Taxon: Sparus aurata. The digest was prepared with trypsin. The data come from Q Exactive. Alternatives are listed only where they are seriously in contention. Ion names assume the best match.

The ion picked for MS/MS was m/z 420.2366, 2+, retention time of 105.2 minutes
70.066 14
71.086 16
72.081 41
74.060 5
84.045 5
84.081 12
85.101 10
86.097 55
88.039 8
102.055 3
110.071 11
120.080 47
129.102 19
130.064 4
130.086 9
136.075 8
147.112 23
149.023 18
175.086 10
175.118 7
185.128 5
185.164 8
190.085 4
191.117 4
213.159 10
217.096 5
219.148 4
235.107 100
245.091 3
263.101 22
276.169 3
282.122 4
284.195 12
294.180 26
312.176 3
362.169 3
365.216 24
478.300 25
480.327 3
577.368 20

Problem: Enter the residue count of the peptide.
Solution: Its length is 7 residues.

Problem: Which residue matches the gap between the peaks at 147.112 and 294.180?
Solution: It works out to 147.068, which fits phenylalanine (F) (residue mass 147.068).

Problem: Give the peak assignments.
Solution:
147.112 y1 +K
294.180 y2 +F
365.216 y3 +A
478.300 y4 +I
577.368 y5 +V
263.101 b2 +DF
362.169 b3 +V
129.102 y1-H2O
130.086 y1-NH3
276.169 y2-H2O
245.091 b2-H2O
88.039 a1
235.107 a2
185.128 internal-IA
185.164 internal-VI-CO
213.159 internal-VI
284.195 internal-VIA
72.081 imm(V)
84.081 imm(K-NH3)
86.097 imm(L/I)
120.080 imm(F)

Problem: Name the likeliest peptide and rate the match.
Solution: DFVIAFK [confident]

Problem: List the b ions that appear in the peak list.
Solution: b2 and b3.

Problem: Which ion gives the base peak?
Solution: The identity of the m/z 235.107 peak is a2: the first 2 residues (DF), charge 1+, minus CO.